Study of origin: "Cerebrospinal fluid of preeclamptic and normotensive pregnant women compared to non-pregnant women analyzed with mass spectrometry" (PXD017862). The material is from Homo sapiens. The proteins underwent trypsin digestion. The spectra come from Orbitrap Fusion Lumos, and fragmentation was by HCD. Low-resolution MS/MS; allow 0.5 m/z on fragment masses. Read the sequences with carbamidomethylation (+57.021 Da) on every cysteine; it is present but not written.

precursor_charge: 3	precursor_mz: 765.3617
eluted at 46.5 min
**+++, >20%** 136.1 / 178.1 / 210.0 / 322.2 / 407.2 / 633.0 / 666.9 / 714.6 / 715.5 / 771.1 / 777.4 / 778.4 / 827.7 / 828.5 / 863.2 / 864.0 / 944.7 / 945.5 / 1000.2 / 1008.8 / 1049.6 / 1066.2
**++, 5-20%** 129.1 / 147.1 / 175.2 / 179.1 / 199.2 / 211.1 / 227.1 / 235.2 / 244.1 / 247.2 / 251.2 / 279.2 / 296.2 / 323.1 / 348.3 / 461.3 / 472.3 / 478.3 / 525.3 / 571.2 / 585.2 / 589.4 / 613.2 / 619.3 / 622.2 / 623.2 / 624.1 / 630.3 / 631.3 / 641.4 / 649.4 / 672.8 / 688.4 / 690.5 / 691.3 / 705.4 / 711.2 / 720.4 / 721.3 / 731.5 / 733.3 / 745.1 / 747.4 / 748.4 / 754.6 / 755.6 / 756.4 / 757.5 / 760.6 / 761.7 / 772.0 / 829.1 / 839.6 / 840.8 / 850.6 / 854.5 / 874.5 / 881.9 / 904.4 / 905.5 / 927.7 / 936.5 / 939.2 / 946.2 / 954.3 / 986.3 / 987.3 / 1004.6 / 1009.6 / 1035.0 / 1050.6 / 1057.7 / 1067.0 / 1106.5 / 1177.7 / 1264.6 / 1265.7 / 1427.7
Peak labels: 175.2 (y1+) | 322.2 (y2+) | 720.4 (y6+) | 777.4 (y7+) | 1049.6 (y10+) | 525.3 (y10++) | 1177.7 (y11+) | 589.4 (y11++) | 1264.6 (y12+) | 633.0 (y12++) | 1427.7 (y13+) | 714.6 (y13++) | 771.1 (y14++) | 827.7 (y15++) | 863.2 (y16++) | 944.7 (y17++) | 1008.8 (y18++) | 1066.2 (y19++) | 279.2 (b2+) | 407.2 (b3+) | 641.4 (b5+) | 251.2 (a2+) | 136.1 (immonium Y) | 778.4 (y7+ 13C) | 1050.6 (y10+ 13C) | 1265.7 (y12+ 13C)
Best match: YDQYALLYSQGSKGPGEDFR
Conf.: very strong
PTMs: none | Monoisotopic mass: 2293.0651 Da | Matched intensity: 49% | Bonds covered: 14 of 19 | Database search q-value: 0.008 | Protein match: Prostaglandin-H2 D-isomerase (PTGDS, P41222) | Position in protein: 125-144 | Species: Homo sapiens | Measured neutral mass: 2293.063 Da | Cleavage: one end was not made by the enzyme